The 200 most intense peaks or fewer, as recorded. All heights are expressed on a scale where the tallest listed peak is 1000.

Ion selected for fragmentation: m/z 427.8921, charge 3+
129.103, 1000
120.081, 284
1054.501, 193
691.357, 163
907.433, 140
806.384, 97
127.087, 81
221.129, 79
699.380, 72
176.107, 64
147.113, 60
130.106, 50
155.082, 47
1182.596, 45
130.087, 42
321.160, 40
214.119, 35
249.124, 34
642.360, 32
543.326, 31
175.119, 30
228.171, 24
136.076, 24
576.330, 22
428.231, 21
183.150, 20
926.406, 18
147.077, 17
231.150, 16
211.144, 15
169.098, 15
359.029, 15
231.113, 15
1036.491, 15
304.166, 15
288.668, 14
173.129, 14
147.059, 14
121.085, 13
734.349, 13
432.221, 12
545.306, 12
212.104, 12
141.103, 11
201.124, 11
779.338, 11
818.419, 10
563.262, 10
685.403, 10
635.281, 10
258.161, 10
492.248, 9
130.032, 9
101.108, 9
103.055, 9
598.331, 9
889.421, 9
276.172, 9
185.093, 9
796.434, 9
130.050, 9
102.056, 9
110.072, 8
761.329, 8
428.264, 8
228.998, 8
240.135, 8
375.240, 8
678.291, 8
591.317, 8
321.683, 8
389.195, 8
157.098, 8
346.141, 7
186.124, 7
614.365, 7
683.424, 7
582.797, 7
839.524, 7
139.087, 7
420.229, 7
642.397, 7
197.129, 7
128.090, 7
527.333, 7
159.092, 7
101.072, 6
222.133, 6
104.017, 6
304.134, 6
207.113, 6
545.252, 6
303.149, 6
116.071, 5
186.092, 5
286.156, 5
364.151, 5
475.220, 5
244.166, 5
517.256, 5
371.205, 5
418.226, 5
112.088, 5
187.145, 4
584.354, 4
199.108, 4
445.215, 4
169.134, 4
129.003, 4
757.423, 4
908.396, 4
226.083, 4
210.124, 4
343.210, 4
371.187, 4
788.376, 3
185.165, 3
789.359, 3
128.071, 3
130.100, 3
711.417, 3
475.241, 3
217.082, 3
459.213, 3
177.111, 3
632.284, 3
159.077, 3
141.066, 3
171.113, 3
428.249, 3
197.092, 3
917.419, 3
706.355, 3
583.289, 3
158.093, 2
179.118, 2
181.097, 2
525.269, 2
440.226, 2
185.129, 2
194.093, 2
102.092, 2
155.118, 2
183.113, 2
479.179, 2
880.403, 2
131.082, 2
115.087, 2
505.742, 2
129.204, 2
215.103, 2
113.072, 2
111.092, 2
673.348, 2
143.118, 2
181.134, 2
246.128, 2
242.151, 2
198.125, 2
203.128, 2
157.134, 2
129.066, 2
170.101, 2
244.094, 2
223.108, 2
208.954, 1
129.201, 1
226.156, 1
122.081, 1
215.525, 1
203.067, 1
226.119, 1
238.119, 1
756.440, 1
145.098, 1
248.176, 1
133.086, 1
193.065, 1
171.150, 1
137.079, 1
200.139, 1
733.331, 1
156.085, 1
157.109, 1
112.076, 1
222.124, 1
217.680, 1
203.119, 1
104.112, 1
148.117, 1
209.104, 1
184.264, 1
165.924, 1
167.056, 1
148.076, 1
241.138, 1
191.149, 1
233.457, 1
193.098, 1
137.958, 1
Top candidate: VKFTDDRVC[+71.0371]K
Chance of being right: 90%
PTMs: propionamide on C9
Chemical formula: C55H92N16O17S
Theoretical neutral mass: 1280.6547 Da
Mass error: -0.2 ppm
Matched intensity: 63%
Backbone bonds with an ion: 9 of 9
Protein match: Putative RNA-binding protein Luc7-like 1 (Luc7l, Q9CYI4)
Protein positions: 28-37
Observed mass: 1280.654 Da
Stretches of unproven order: none
Fragment ions: 129.103 is y1-H2O | 120.081 is immonium F | 1054.501 is y8 | 691.357 is y5 | 907.433 is y7 | 806.384 is y6 | 147.113 is y1 | 1182.596 is y9 | 130.087 is y1-NH3 | 321.160 is y2 | 228.171 is b2 | 576.330 is y4 | 211.144 is b2-NH3 | 1036.491 is y8-H2O | 288.668 is y4^2 | 121.085 is immonium F+i | 492.248 is int. KFTD | 101.108 is immonium K | 889.421 is y7-H2O | 375.240 is b3 | 591.317 is b5 | 346.141 is int. FTD-H2O | 582.797 is y9-H2O^2 | 420.229 is y3 | 304.134 is y2-NH3 | 545.252 is int. DRVC[+71.0371] | 303.149 is y2-H2O | 364.151 is int. FTD | 371.205 is int. DRV | 112.088 is immonium R-NH3 | 445.215 is y7-H2O^2 | 788.376 is y6-H2O | 789.359 is y6-NH3 | 583.289 is y9-NH3^2 | 179.118 is b3-H2O^2 | 479.179 is int. FTDD | 673.348 is y5-H2O | 148.117 is y1+i

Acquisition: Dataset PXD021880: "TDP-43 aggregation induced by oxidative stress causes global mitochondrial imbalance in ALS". Taxonomy: Mus musculus. The digestion used trypsin. Which instrument? Q Exactive HF. Multiply charged fragments may be listed at their singly charged m/z, since the data were charge-deconvoluted.